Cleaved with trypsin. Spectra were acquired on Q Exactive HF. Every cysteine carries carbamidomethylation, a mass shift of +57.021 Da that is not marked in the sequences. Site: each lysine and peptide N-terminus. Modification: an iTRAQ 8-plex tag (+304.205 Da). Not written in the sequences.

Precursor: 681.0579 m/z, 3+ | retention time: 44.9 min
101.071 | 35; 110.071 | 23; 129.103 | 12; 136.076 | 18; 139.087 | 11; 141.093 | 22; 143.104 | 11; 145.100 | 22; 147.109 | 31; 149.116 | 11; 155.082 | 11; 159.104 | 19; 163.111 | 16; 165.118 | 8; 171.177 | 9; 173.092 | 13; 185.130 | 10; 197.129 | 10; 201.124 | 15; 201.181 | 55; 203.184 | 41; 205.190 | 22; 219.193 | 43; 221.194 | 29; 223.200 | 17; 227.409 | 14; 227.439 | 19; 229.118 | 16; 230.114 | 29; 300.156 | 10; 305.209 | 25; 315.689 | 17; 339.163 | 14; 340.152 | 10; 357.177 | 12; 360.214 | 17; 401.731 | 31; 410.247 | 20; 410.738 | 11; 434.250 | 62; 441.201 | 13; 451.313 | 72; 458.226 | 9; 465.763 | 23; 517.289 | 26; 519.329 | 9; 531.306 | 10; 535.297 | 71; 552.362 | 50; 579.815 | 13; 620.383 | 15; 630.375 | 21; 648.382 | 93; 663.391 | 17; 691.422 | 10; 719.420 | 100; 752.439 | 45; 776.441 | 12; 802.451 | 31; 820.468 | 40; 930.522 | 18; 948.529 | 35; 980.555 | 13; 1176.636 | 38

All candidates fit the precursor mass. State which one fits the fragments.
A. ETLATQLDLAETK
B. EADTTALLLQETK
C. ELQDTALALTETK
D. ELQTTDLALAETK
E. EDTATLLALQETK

Chosen: A (ETLATQLDLAETK). A count of matched b and y ions gives 11 for A, 3 for B, 3 for C, 6 for D and 3 for E.

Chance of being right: 0.99
Peak assignments:
| m/z | ion |
|---|---|
| 719.420 | b4 |
| 648.382 | b3 |
| 451.313 | y1 |
| 535.297 | b2 |
| 434.250 | b1 |
| 552.362 | y2 |
| 752.439 | y4 |
| 820.468 | b5 |
| 1176.636 | b8 |
| 948.529 | b6 |
| 101.071 | imm(Q) |
| 802.451 | b5-18 |
| 230.114 | internal-TQ |
| 517.289 | b2-18 |
| 305.209 | whole tag |
| 630.375 | b3-18 |
| 930.522 | b6-18 |
| 663.391 | y3-18 |
| 229.118 | internal-LD |
| 620.383 | a3 |
| 201.124 | internal-LD-28 |
| 173.092 | internal-AT |
| 980.555 | y6 |
| 155.082 | internal-AT-18 |
| 691.422 | a4 |